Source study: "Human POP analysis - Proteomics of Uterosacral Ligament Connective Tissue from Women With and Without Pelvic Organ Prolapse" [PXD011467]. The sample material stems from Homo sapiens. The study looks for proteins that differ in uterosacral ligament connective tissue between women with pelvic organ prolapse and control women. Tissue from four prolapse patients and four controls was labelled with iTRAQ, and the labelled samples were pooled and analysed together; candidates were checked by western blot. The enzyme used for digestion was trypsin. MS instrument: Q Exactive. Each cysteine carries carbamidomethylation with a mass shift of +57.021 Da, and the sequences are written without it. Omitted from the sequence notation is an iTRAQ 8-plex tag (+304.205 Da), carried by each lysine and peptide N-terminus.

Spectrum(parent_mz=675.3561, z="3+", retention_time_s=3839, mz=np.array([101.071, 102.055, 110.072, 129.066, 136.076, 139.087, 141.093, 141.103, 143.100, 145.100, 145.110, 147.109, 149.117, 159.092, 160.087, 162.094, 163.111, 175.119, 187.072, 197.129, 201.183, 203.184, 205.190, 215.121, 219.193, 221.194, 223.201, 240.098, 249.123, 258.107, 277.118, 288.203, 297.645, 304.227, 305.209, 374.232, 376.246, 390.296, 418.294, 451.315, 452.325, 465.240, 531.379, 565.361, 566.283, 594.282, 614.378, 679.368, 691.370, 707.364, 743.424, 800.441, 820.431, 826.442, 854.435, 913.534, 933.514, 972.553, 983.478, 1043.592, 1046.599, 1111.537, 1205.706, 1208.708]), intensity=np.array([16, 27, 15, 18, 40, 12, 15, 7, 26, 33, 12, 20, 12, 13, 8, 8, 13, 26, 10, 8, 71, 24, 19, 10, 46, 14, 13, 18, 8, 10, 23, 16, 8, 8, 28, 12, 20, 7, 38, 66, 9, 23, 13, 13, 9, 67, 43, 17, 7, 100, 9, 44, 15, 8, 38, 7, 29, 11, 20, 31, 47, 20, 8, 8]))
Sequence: CELFEQLGEYK - 99%
Intensity explained: 42%; Protein: Albumin (ALB, P02768); Location: 416-426; Species: Homo sapiens; Neutral mass: 2023.046 Da; Order not shown by the fragments: none
Ions assigned:
707.364,b3
594.282,b2
451.315,y1
800.441,y4
614.378,y2
136.076,Y immonium
854.435,b4
305.209,tag ion
102.055,E immonium
465.240,b1
1111.537,b6
983.478,b5
679.368,a3
101.071,Q immonium
566.283,a2
743.424,y3
826.442,a4
913.534,y5